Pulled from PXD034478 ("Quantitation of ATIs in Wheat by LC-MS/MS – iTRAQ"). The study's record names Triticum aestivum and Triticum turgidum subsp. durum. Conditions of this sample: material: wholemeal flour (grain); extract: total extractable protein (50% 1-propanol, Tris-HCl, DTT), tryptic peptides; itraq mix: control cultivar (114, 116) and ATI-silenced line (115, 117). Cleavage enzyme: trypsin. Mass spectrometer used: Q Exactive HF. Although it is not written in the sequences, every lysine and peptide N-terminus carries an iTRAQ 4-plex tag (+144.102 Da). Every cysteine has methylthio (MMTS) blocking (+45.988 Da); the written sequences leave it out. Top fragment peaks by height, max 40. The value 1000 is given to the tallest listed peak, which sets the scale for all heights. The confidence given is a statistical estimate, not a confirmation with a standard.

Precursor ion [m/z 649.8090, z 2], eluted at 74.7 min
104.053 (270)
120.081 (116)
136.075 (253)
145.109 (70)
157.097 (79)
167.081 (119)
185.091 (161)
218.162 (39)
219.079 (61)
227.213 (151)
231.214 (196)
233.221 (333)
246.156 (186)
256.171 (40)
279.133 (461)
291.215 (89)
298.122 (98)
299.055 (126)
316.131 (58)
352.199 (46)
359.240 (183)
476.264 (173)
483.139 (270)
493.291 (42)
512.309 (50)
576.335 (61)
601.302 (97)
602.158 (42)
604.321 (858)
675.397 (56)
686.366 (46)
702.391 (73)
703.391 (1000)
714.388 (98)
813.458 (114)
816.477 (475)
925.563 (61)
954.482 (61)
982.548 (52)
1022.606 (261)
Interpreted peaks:
299.055 y2
483.139 y4
476.264 b3
604.321 b4
703.391 b5
816.477 b6
686.366 b5-NH3
982.548 b8-H2O
675.397 a5
157.097 int PS-CO
167.081 int PS-H2O
185.091 int PS
219.079 int SM
298.122 int PSM-H2O
316.131 int PSM
104.053 Imm-M
145.109 cleaved tag
Matches:
- MSLQVLPSMC: 99%
PTMs: only the fixed ones
Elemental formula: C51[13C]3H95N12[15N]O15S4
Calculated mass: 1297.6024 Da
Explained intensity: 57%
Backbone bonds with an ion: 5 of 9
Organism: Triticum turgidum
Observed mass: 1297.603 Da
Peptide ends: one end was not made by the enzyme
Residues whose order the peaks leave open: M1-L3, P7-S8, M9-C10